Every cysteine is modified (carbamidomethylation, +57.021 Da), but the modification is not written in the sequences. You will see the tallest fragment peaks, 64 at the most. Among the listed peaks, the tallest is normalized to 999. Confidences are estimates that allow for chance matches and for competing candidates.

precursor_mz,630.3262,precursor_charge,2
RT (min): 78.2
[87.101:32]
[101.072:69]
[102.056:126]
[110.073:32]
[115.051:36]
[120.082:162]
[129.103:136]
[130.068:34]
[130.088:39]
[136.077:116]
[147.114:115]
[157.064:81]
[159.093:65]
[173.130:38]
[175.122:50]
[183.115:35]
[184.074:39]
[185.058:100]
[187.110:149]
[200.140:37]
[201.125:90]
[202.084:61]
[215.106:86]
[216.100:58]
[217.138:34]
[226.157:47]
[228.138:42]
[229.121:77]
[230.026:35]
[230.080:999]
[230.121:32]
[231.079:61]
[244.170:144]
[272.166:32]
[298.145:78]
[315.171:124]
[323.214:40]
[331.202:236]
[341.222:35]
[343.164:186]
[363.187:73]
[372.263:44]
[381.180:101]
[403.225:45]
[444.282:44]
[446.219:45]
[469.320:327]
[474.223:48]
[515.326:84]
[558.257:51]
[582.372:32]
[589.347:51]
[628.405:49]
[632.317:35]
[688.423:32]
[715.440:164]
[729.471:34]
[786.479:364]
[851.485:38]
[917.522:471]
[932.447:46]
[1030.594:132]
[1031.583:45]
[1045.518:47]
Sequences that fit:
#1 DVLNWLNEEK [tentative]
Neutral mass: 1258.638 Da
Explained peaks:
[87.101:32] "unassigned"
[101.072:69] "unassigned"
[102.056:126] "Imm-E"
[110.073:32] "unassigned"
[115.051:36] "unassigned"
[120.082:162] "unassigned"
[129.103:136] "y1-H2O+"
[130.068:34] "unassigned"
[130.088:39] "y1-NH3+"
[136.077:116] "unassigned"
[147.114:115] "y1+"
[157.064:81] "unassigned"
[159.093:65] "Imm-W"
[173.130:38] "unassigned"
[175.122:50] "unassigned"
[183.115:35] "unassigned"
[184.074:39] "unassigned"
[185.058:100] "unassigned"
[187.110:149] "a2+"
[200.140:37] "unassigned"
[201.125:90] "unassigned"
[202.084:61] "unassigned"
[215.106:86] "b2+"
[216.100:58] "unassigned"
[217.138:34] "unassigned"
[226.157:47] "unassigned"
[228.138:42] "unassigned"
[229.121:77] "unassigned"
[230.026:35] "unassigned"
[230.080:999] "unassigned"
[230.121:32] "unassigned"
[231.079:61] "unassigned"
[244.170:144] "unassigned"
[272.166:32] "unassigned"
[298.145:78] "unassigned"
[315.171:124] "unassigned"
[323.214:40] "unassigned"
[331.202:236] "unassigned"
[341.222:35] "unassigned"
[343.164:186] "unassigned"
[363.187:73] "unassigned"
[372.263:44] "unassigned"
[381.180:101] "unassigned"
[403.225:45] "unassigned"
[444.282:44] "unassigned"
[446.219:45] "unassigned"
[469.320:327] "unassigned"
[474.223:48] "unassigned"
[515.326:84] "unassigned"
[558.257:51] "unassigned"
[582.372:32] "unassigned"
[589.347:51] "unassigned"
[628.405:49] "unassigned"
[632.317:35] "y5+"
[688.423:32] "unassigned"
[715.440:164] "unassigned"
[729.471:34] "unassigned"
[786.479:364] "unassigned"
[851.485:38] "unassigned"
[917.522:471] "unassigned"
[932.447:46] "y7+"
[1030.594:132] "unassigned"
[1031.583:45] "unassigned"
[1045.518:47] "y8+"

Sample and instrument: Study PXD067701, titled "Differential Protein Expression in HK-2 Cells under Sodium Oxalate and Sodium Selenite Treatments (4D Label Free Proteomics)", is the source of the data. The sample analysed here came from Homo sapiens. Sample details: strain: HK-2; material: cells; treatment: sodium oxalate. For digestion, trypsin was used. Spectra were recorded on Q Exactive using HCD fragmentation.